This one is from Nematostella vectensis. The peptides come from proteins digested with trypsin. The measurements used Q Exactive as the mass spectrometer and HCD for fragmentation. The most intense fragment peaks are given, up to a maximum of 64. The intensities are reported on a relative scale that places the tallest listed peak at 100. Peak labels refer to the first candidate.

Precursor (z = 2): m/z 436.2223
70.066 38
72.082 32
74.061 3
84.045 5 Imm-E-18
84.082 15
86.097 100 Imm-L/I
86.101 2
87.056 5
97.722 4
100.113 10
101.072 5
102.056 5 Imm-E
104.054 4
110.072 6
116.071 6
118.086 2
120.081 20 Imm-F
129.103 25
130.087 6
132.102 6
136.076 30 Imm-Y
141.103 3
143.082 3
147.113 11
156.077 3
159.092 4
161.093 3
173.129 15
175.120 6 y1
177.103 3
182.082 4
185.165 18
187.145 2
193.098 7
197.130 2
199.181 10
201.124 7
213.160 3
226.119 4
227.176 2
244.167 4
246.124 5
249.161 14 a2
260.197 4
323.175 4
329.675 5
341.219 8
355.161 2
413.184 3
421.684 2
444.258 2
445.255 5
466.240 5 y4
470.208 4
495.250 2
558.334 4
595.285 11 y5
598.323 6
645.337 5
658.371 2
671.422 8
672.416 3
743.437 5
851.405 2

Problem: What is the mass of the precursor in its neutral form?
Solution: With 1.00728 as the proton mass, (m/z − 1.00728) × 2 = 870.430 Da.

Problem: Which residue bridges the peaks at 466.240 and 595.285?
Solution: The difference is 129.045, which corresponds to glutamate (E), residue mass 129.043.

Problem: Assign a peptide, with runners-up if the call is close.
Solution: {"LYEFGSR": "fairly confident"}

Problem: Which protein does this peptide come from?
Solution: Glucose-6-phosphate 1-dehydrogenase (NEMVEDRAFT_v1g246951, A7SRK6), residues 414 to 420; it is shared, with other genes numbering 1.

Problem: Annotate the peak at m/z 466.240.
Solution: The ion observed at m/z 466.240 is y4. It represents the last 4 residues (FGSR), charge 1+.

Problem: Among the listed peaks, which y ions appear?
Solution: y1, y4 and y5.

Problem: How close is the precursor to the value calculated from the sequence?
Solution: Calc. m/z 436.2191, error +7.4 ppm.